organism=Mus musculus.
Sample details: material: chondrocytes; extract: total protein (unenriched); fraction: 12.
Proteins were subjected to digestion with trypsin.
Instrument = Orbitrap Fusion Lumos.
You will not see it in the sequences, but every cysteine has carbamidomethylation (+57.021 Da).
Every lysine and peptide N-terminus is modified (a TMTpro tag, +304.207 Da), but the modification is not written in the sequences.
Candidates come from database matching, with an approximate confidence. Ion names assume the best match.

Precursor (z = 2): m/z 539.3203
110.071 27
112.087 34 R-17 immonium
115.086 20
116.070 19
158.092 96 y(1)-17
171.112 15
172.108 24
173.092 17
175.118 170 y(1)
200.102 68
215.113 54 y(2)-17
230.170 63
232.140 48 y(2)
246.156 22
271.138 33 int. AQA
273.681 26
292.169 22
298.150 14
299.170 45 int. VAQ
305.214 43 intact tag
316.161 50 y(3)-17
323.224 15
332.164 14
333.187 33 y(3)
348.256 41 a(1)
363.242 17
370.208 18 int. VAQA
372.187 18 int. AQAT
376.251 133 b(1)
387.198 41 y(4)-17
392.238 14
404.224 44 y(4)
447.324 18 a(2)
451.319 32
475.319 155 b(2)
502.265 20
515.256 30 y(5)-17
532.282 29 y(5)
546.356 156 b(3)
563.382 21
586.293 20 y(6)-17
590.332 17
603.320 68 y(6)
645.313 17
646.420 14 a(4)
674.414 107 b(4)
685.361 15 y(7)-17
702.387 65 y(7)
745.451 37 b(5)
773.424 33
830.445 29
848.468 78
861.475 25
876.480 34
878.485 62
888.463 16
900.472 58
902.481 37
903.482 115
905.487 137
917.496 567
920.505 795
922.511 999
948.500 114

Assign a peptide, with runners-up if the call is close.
{"AVAQATGR": "almost certain"}

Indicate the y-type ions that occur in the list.
y1, y2, y3, y4, y5, y6 and y7.

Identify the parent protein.
DNA ligase 1 (Lig1, P37913), residues 355 to 362.